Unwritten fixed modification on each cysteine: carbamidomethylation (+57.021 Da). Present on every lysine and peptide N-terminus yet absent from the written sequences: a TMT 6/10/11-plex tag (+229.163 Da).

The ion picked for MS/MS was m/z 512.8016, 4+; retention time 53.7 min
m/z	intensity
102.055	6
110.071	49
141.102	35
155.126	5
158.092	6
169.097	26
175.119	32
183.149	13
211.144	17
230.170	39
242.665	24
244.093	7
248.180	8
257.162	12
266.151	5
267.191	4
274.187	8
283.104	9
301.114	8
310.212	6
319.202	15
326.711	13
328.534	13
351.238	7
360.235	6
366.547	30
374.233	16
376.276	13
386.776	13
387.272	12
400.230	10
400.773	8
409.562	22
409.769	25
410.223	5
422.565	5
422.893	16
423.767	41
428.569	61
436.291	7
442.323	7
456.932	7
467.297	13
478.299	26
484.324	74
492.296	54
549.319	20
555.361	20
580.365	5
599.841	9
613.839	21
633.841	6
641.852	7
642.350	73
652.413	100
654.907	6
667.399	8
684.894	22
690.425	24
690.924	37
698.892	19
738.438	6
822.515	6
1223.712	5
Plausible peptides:
1) CKVHNEGLPAPIVR, 0.99
Molecular formula: C85[13C]8H156N24[15N]2O23S
Error: +0.3 ppm
Share of listed intensity explained: 76%
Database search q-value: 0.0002
Protein match: Ig-like domain-containing protein (A0A3Q1M3L6)
Stretches of unproven order: C1-K2
Matched peaks: y1 (175.119); y2 (274.187); y3 (387.272); y4 (484.324); y4(2+) (242.665); y5 (555.361); y6 (652.413); y6(2+) (326.711); y8 (822.515); b2(2+) (374.233); b3(2+) (423.767); b4(2+) (492.296); b4(3+) (328.534); b5(2+) (549.319); b5(3+) (366.547); b6(2+) (613.839); b6(3+) (409.562); b7(2+) (642.350); b7(3+) (428.569); b8(2+) (698.892); y1-NH3 (158.092); y2-NH3 (257.162); y4-NH3 (467.297); b7-NH3(2+) (633.841); int. PA-CO (141.102); int. PA (169.097); int. LP-CO (183.149); int. LP (211.144); int. NE (244.093); int. PAP (266.151); int. NEG-H2O (283.104); int. NEG (301.114); int. PIV (310.212); int. PAPIV (478.299); immonium E (102.055); immonium H (110.071); cleaved tag (230.170)

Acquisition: Sample from Bos taurus. Conditions of this sample: material: serum; time: 12-24 h after calving; mixed groups: retained placenta and physiologic puerperium samples plus pooled internal standard. enzyme=trypsin. What were the spectra measured on? Q Exactive.